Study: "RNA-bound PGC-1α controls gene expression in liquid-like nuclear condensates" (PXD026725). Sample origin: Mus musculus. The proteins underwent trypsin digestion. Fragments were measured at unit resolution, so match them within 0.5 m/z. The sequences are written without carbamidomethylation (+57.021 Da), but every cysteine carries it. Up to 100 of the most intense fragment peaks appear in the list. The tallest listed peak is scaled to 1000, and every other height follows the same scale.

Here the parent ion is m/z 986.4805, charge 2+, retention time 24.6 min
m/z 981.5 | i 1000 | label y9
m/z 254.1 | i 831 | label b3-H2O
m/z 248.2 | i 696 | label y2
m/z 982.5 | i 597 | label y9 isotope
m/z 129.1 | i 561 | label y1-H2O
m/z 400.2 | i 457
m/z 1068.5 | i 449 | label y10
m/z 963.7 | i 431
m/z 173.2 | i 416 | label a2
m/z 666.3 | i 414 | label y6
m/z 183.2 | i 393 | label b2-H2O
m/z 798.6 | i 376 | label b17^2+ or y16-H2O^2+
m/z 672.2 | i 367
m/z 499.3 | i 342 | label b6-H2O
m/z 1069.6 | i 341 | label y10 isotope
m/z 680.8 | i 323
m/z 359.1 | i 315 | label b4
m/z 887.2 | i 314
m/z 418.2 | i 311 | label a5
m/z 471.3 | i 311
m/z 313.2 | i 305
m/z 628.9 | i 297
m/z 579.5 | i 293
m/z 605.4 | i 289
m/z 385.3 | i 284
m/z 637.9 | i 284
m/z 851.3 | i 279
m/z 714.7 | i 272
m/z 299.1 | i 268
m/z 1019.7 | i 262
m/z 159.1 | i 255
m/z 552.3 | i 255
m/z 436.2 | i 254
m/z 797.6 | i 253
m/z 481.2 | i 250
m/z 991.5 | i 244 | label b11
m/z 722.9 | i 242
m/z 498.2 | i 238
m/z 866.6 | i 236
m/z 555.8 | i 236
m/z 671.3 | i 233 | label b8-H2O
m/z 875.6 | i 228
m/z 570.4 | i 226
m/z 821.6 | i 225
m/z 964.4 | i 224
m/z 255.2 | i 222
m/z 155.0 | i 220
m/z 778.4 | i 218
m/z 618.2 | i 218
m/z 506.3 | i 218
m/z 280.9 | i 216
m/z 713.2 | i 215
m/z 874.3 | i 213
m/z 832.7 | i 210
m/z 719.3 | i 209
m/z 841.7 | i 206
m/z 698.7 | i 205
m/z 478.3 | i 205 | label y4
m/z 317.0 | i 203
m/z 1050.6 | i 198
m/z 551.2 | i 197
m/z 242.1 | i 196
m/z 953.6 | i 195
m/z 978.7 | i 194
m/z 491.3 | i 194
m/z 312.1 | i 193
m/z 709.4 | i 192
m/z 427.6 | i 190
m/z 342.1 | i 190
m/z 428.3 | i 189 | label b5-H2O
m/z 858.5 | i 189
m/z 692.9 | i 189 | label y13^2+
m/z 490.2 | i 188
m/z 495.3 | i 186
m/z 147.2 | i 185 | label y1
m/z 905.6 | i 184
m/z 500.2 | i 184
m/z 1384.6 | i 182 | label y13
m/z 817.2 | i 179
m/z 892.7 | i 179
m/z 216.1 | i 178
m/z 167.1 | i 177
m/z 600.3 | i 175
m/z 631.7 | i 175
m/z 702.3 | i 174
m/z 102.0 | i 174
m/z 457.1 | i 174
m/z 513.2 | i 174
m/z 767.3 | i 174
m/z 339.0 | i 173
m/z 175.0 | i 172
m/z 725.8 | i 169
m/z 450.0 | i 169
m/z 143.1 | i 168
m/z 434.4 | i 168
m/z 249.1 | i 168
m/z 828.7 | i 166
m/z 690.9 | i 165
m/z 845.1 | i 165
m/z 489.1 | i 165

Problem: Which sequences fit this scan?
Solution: VTASSAATSKSPSMSTTETK
Confidence in the match: near certain
Not ruled out: none

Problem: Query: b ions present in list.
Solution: b4 and b11.

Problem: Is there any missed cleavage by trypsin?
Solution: The missed-cleavage count is 1, with no cut after K10.